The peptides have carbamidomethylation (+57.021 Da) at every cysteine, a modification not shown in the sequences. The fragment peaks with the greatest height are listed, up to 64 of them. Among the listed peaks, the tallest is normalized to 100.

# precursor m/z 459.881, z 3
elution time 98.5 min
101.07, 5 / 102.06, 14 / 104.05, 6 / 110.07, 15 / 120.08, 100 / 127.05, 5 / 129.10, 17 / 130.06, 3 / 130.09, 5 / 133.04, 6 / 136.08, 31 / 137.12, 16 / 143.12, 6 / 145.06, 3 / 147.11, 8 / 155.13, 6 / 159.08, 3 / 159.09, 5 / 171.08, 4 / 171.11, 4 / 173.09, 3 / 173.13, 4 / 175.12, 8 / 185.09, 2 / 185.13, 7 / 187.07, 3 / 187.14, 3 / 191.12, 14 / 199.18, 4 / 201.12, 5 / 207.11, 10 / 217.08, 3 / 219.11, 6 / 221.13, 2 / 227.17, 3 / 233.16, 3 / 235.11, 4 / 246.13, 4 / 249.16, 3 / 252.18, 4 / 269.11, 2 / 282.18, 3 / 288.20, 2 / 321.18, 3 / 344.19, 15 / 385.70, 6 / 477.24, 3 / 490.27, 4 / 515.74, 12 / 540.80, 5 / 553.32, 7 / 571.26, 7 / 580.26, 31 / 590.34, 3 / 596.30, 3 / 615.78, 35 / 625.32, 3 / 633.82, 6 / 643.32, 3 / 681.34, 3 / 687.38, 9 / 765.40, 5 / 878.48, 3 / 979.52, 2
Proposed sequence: FAEMEERFYR [confident, 99%]
Elemental formula: C62H88N16O18S | Calculated monoisotopic mass: 1376.6183 Da | Share of listed intensity explained: 51% | Protein: Chromodomain-helicase-DNA-binding protein 4 (CHD4, Q14839) | Residues whose order the peaks leave open: M4-E5, R7-Y9
Explained peaks:
* 102.06 = immonium E
* 104.05 = immonium M
* 120.08 = immonium F
* 136.08 = immonium Y
* 175.12 = y1
* 191.12 = a2
* 219.11 = b2
* 321.18 = y4 2+
* 385.70 = y5 2+
* 515.74 = y7 2+
* 571.26 = y8-H2O 2+
* 580.26 = y8 2+
* 615.78 = y9 2+

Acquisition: organism=Homo sapiens. Recorded for this sample: material: prostate tissue (FFPE radical prostatectomy); extract: whole cell protein extract, SAX fractionated; method: Super-SILAC spike-in reference, Q Exactive. The protease used was trypsin. MS/MS fragmentation: HCD.